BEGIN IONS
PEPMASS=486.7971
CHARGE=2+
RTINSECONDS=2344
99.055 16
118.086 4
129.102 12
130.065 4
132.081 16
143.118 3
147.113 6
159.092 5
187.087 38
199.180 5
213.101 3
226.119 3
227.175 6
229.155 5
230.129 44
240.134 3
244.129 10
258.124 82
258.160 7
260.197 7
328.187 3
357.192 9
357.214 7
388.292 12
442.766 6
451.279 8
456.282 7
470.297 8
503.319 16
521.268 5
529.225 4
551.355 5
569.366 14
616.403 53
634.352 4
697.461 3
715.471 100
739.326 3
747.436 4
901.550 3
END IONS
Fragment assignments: {"129.10": "y1-H2O", "147.11": "y1", "159.09": "immonium W", "230.13": "a2", "244.13": "DK internal", "258.12": "b2", "260.20": "y2", "328.19": "VLD internal", "357.19": "b3", "357.21": "LDK internal", "388.29": "y3", "442.77": "y7-NH3^2", "451.28": "y7^2", "456.28": "VLDK internal", "470.30": "LDKL internal", "503.32": "y4", "616.40": "y5", "697.46": "y6-H2O", "715.47": "y6", "901.55": "y7"}
Peptide call: AWVLDKLK
Match confidence: 0.99
Mods: none
Calculated mass: 971.5804 Da
Error: -0.8 ppm
Cleavage: one end was not made by the enzyme

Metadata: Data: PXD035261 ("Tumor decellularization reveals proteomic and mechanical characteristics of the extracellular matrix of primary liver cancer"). The material is from Homo sapiens. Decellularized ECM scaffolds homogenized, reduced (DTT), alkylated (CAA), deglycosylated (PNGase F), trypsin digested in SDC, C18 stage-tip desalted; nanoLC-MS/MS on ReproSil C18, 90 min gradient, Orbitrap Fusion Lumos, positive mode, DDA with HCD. The proteins underwent trypsin digestion. Fragmentation: HCD; instrument: Orbitrap Fusion Lumos.